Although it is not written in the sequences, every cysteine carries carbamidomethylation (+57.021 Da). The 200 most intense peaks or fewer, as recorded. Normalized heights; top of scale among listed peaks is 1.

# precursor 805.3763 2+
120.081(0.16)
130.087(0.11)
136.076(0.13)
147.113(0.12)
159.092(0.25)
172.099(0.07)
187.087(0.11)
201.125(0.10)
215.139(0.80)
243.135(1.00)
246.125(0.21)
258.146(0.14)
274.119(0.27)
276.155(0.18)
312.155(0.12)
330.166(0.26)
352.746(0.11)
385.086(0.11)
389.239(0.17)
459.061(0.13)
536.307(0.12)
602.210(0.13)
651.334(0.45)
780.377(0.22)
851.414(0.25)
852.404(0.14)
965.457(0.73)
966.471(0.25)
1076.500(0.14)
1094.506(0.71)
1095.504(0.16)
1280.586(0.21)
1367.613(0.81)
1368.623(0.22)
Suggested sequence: IESWENAEDFLEK
Probability: 0.99
PTMs: none
Molecular formula: C72H104N16O26
Theoretical neutral mass: 1608.7308 Da
Precursor mass error: +4.5 ppm
From protein: Nucleolar GTP-binding protein 2 (Gnl2, Q99LH1)
Residues: 412-424
Organism: Mus musculus
Order not shown by the fragments: I1-E2
Explained peaks:
120.081	immonium F
130.087	y1-NH3
147.113	y1
159.092	immonium W
215.139	a2
243.135	b2
246.125	int. SW-CO
258.146	y2-H2O
274.119	int. SW
276.155	y2
312.155	b3-H2O
330.166	b3
389.239	y3
536.307	y4
651.334	y5
780.377	y6
851.414	y7
965.457	y8
1094.506	y9
1095.504	y9 M+1
1280.586	y10
1367.613	y11
1368.623	y11 M+1

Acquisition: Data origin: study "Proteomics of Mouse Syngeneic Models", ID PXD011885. The sample analysed here came from Mus musculus. Experimental condition: strain: EL4; tumor type: T cell lymphoma; extract: membrane-enriched fraction. The digest was prepared with trypsin. MS/MS on Q Exactive, fragmentation by HCD.